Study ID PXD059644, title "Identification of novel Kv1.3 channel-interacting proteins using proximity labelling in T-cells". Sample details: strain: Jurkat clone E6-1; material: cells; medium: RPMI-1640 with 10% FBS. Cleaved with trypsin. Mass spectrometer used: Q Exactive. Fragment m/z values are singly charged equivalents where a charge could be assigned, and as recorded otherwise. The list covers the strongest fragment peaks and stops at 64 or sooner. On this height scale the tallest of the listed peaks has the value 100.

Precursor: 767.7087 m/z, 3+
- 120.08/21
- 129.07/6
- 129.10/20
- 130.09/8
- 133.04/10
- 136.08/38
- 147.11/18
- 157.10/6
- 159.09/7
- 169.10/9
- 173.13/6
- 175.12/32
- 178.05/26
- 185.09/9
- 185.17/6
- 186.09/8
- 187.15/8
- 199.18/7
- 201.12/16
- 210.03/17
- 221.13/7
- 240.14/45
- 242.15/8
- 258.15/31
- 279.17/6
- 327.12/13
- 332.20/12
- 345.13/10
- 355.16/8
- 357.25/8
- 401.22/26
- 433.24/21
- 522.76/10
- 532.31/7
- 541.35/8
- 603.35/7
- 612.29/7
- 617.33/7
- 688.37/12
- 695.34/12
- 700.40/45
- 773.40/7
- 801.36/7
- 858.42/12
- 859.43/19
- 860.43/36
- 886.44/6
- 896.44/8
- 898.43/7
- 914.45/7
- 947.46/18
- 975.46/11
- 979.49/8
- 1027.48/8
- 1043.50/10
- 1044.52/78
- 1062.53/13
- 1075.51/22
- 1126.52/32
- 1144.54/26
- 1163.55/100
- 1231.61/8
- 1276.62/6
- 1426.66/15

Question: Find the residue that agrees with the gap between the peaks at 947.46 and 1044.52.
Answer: The spacing comes out at 97.06. That corresponds to proline (P), residue mass 97.05.

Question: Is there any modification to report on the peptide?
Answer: The answer is yes: oxidation on M3 and carbamidomethylation on C15.

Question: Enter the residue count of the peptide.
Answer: Its length is 22 residues.

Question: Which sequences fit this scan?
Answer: VSM(+15.99)VHGSSLETLPSC(+57.02)PAVTGQK
Confidence in the match: secure, 99%
Alternative assignments: none close

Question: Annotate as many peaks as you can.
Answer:
129.10  y1-H2O
130.09  y1-NH3
133.04  C(cam) immonium
147.11  y1
169.10  b2-H2O
258.15  y2-NH3
327.12  internal-PSC(+57.02)-H2O
332.20  y3
345.13  internal-PSC(+57.02)
433.24  y4
522.76  y10++
532.31  y5
603.35  y6
612.29  internal-PSC(+57.02)PAV
700.40  y7
801.36  b8
860.43  y8
896.44  b9-H2O
914.45  b9
947.46  y9
979.49  b10-CH4SO
1043.50  b10
1044.52  y10
1126.52  b11-H2O
1144.54  b11

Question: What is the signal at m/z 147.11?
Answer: Peak at m/z 147.11, assigned y1: the last residue (K), charge 1+.

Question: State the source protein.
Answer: A-kinase anchor protein 11 (AKAP11, Q9UKA4), residues 1012 to 1033.